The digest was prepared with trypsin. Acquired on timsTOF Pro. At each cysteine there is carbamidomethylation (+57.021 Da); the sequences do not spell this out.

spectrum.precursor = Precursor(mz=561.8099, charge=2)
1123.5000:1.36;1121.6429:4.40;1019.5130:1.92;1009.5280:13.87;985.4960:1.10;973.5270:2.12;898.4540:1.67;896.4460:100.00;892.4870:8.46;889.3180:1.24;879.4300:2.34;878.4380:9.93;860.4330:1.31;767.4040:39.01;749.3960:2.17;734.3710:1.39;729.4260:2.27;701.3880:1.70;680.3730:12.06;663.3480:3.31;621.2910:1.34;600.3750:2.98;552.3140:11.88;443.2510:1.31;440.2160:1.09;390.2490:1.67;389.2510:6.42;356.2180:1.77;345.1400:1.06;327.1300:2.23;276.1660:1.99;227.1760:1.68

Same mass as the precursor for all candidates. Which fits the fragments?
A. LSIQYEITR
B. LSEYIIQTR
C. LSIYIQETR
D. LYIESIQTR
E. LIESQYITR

Choose E, LIESQYITR.

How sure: confident, 99%
Ions assigned:
- y2 +TR, 276.1660
- y3 +I, 389.2510
- y4 +Y, 552.3140
- y5 +Q, 680.3730
- y6 +S, 767.4040
- y7 +E, 896.4460
- y8 +I, 1009.5280
- b2 +LI, 227.1760
- b3 +E, 356.2180
- b4 +S, 443.2510
- b6 +QY, 734.3710
- y5-17, 663.3480
- y6-18, 749.3960
- y7-18, 878.4380
- y7-17^2, 440.2160
- int. ESQ-18, 327.1300
- int. ESQ, 345.1400